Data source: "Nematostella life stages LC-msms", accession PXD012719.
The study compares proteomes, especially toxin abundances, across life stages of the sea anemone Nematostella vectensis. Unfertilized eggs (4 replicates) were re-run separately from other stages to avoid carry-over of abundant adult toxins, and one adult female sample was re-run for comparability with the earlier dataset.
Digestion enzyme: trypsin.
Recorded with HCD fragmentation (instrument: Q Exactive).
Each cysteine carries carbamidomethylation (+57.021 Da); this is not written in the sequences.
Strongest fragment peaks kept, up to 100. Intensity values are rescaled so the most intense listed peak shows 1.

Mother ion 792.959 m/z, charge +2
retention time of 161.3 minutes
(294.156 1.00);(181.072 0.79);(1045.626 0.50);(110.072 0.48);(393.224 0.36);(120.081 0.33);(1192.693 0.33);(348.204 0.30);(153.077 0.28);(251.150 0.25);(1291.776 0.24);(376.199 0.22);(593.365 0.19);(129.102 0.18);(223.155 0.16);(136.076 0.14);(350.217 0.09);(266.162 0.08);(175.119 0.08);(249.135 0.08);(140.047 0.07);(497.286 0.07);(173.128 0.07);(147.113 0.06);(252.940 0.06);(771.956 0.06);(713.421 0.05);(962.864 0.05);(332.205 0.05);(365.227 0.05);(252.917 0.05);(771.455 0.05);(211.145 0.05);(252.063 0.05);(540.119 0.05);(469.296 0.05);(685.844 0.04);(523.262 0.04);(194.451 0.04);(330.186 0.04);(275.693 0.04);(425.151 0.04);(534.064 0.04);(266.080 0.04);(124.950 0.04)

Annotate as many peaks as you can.
H immonium = 110.072 | F immonium = 120.081 | y1-H2O = 129.102 | y1 = 147.113 | a1 = 153.077 | b1 = 181.072 | int. PL = 211.145 | a2 = 266.162 | b2 = 294.156 | a3 = 365.227 | b3 = 393.224 | y5 = 593.365 | int. PLLEFL = 713.421 | y9 = 1045.626 | y10 = 1192.693 | y11 = 1291.776

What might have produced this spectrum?
(carb)-HLVFPLLEFLSVK
Est. probability: 0.90

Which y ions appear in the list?
y1, y5, y9, y10 and y11.

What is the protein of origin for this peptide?
Eukaryotic translation initiation factor 3 subunit E (v1g163572, A7RWP6), residues 17 to 29 (other genes whose proteins hold it: 2).

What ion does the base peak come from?
The annotation at m/z 294.156 is b2, which stands for the first 2 residues (HL), charge 1+.